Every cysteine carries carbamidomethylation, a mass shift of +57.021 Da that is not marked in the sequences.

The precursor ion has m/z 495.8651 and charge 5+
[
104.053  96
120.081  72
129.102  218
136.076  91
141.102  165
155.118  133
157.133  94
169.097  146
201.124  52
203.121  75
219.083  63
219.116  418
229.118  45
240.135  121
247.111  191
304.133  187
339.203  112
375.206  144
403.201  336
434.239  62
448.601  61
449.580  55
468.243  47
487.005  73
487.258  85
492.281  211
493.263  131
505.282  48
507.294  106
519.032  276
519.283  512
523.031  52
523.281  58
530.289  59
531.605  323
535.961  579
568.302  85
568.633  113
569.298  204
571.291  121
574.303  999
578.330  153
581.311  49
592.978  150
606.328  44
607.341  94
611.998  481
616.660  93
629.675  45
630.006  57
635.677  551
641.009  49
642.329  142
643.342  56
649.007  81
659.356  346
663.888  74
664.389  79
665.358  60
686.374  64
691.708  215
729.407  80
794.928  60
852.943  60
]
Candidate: M[Oxidation]VGVPAALDMMLTGRSIRADRAK
Estimated confidence: probable
Other candidates: none found
PTMs: oxidation on M1
Calculated mass: 2474.2920 Da
Share of listed intensity explained: 66%
Annotated peaks: 448.601 (y12^3), 492.281 (y13^3), 535.961 (y14^3), 574.303 (y15^3), 611.998 (y16^3), 635.677 (y17^3), 659.356 (y18^3), 691.708 (y19^3), 247.111 (b2), 304.133 (b3), 403.201 (b4), 571.291 (b6), 642.329 (b7), 129.102 (y1-H2O), 201.124 (y2-NH3), 607.341 (y11-NH3^2), 663.888 (y12-NH3^2), 729.407 (y13-NH3^2), 794.928 (y14-NH3^2), 240.135 (b3-CH4SO), 339.203 (b4-CH4SO), 507.294 (b6-CH4SO), 578.330 (b7-CH4SO), 219.116 (a2), 375.206 (a4), 141.102 (int. PA-CO), 169.097 (int. PA), 229.118 (int. LD), 468.243 (int. PAALD), 104.053 (imm M), 664.389 (y12-NH3^2+i)

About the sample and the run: organism=Homo sapiens. The sample: method: Q Exactive, LC-MS/MS. Protein cleavage by trypsin. Fragment ions were generated by HCD.